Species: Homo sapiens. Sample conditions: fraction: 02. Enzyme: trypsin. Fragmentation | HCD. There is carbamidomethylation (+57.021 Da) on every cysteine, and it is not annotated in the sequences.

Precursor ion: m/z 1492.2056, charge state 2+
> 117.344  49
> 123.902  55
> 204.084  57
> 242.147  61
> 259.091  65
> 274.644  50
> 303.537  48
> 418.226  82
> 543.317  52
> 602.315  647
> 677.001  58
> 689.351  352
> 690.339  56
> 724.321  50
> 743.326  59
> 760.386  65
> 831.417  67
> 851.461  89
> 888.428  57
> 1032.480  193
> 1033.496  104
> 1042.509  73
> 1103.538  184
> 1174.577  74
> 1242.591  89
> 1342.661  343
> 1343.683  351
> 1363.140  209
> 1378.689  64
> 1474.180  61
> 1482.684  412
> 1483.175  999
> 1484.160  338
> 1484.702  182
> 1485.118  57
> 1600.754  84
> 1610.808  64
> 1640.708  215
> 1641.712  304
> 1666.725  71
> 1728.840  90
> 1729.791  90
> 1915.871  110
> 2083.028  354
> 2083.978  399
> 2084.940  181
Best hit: EELQAN[Deamidated]GSAPAADKEEPAAAGSGAASPSAAEK
Probability: 0.70
Alternatives: EELQ[Deamidated]ANGSAPAADKEEPAAAGSGAASPSAAEK, probability 0.10; EELQANGSAPAADKEEPAAAGSGAASPSAAEK selected as M+1, probability 0.05
From protein: Myristoylated alanine-rich C-kinase substrate (MARCKS, P29966)
Residues: 56-87
Observed mass: 2982.397 Da
Peak identities, assuming the first: [(259.091, "b2"), (418.226, "y4"), (602.315, "y6"), (689.351, "y7"), (743.326, "b7"), (760.386, "y8"), (831.417, "y9"), (888.428, "y10"), (1032.480, "y12"), (1033.496, "y23-NH3++"), (1103.538, "y13"), (1174.577, "y14"), (1242.591, "y28++"), (1342.661, "y16"), (1363.140, "y30++"), (1483.175, "precursor-H2O++"), (1600.754, "y18"), (1641.712, "b16"), (1728.840, "y19"), (2083.028, "y23")]